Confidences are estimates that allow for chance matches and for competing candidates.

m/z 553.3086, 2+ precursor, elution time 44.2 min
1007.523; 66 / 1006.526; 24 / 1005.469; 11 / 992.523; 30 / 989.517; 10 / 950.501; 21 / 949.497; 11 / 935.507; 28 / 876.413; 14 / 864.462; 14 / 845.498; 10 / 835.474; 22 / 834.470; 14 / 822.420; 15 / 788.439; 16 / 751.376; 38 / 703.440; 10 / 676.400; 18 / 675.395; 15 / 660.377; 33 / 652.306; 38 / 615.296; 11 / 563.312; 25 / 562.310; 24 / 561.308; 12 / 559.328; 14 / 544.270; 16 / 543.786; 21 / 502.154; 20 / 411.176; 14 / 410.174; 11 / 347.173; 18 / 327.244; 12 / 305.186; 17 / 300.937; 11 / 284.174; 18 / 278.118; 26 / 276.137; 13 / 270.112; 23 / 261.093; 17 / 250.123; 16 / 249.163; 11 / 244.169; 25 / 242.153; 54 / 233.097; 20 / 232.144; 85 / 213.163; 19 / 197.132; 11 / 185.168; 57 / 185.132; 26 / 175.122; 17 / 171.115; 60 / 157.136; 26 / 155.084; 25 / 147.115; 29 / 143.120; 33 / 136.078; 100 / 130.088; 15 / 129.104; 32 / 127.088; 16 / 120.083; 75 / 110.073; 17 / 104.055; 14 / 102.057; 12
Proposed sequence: IGALVSMETGK, 99%
Modifications: none | Molecular formula: C47H84N12O16S | Mass error: +16.0 ppm | Share of listed intensity explained: 26% | Protein match: Large ribosomal subunit assembly factor BipA (typA, A0A1D2L7H3) | Organism: Brochothrix thermosphacta | Precursor neutral mass: 1104.603 Da
Interpreted peaks:
imm(E)	102.057
imm(M)	104.055
y1-H2O	129.104
y1-NH3	130.088
a2	143.120
y1	147.115
b2	171.115
b3	242.153
y3	305.186
y6	652.306
y7	751.376
y8	864.462
y9	935.507
y10	992.523

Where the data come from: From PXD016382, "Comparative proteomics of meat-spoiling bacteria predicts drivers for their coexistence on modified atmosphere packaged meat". Experimental condition: material: bacterial cells; medium: meat simulation medium; time: exponential growth phase. Proteolysis was carried out with trypsin. Peptides were fragmented with HCD and the spectra were recorded on Q Exactive HF-X.